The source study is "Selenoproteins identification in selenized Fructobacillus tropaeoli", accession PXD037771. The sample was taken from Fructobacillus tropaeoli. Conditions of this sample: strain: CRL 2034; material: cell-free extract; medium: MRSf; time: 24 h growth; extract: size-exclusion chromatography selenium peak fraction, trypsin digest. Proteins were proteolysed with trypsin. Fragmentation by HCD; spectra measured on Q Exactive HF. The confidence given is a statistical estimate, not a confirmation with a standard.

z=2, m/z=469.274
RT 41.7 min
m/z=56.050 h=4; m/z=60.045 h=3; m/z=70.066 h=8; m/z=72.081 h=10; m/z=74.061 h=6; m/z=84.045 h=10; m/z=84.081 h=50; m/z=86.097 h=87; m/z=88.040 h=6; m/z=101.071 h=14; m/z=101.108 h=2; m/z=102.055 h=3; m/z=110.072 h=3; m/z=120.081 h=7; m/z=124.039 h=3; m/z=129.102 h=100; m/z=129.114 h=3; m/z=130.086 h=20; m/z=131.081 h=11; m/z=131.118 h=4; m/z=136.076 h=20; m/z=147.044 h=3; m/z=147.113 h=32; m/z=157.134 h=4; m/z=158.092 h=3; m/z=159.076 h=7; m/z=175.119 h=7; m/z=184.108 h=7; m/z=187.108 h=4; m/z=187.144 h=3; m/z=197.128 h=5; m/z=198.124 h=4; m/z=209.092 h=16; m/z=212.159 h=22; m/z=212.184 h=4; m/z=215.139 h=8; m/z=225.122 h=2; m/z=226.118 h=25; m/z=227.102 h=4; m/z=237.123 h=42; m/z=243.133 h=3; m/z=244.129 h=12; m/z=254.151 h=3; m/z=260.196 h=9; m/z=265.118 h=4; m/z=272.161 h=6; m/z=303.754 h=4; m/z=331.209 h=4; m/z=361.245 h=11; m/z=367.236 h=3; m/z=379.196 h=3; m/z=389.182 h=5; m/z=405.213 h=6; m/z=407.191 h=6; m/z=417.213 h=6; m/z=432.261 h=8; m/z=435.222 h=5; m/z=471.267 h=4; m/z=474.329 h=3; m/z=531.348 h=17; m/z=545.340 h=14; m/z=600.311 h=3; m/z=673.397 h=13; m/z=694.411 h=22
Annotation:
y1-H2O 129.102
immonium L/I 86.097
immonium K-NH3 84.081
y1 147.113
b2-H2O 226.118
y6 694.411
immonium Y 136.076
y1-NH3 130.086
y5 531.348
b2 244.129
y3 361.245
y2 260.196
internal-GIT 272.161
immonium T 74.061
a1 88.040
b3 407.191
b3-H2O 389.182
internal-YGIT 435.222
b2-NH3 227.102
a3 379.196
internal-GIT-H2O 254.151
y4 474.329
immonium K 101.108
Peptide call: DKYGITLK (prob. 90%)
PTMs: none | Elemental formula: C43H72N10O13 | Calculated mass: 936.5280 Da | Explained intensity: 61% | Bonds covered: 6 of 7 | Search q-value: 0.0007 | Order not fixed by the main ion series: D1-K2